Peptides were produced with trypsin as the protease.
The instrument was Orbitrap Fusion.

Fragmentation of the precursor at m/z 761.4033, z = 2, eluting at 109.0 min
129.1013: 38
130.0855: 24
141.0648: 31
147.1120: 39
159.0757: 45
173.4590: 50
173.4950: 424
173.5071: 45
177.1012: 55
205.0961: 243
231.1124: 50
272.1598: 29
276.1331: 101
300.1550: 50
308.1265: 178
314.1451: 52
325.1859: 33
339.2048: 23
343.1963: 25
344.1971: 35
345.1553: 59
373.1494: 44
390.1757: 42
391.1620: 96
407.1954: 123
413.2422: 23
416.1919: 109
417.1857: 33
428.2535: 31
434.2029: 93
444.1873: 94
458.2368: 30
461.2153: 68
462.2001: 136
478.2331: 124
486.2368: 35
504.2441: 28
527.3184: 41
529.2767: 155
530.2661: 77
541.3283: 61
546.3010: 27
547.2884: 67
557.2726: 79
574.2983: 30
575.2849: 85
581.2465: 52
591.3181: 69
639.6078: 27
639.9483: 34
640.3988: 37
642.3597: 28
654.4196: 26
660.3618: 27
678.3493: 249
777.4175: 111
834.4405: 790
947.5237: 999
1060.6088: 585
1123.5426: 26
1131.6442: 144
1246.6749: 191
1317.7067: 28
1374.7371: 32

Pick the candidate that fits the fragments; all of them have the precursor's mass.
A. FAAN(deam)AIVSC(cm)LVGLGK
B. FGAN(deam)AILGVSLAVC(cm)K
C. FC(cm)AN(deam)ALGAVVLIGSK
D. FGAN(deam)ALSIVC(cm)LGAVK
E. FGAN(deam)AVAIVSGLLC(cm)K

Candidate B: FGAN(deam)AILGVSLAVC(cm)K.

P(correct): 99%
Ion assignments: y1-H2O at 129.1013, y1-NH3 at 130.0855, y1 at 147.1120, a2 at 177.1012, b2 at 205.0961, int SLA at 272.1598, b3 at 276.1331, int N(deam)AI at 300.1550, y2 at 308.1265, b4-H2O at 373.1494, b4 at 391.1620, y3 at 407.1954, int N(deam)AIL at 413.2422, a5 at 434.2029, b5-H2O at 444.1873, b5 at 462.2001, y4 at 478.2331, a6 at 547.2884, b6-H2O at 557.2726, b6 at 575.2849, y5 at 591.3181, y6 at 678.3493, y7 at 777.4175, y8 at 834.4405, y9 at 947.5237, y10 at 1060.6088, y11 at 1131.6442, y12 at 1246.6749, y13 at 1317.7067, y14 at 1374.7371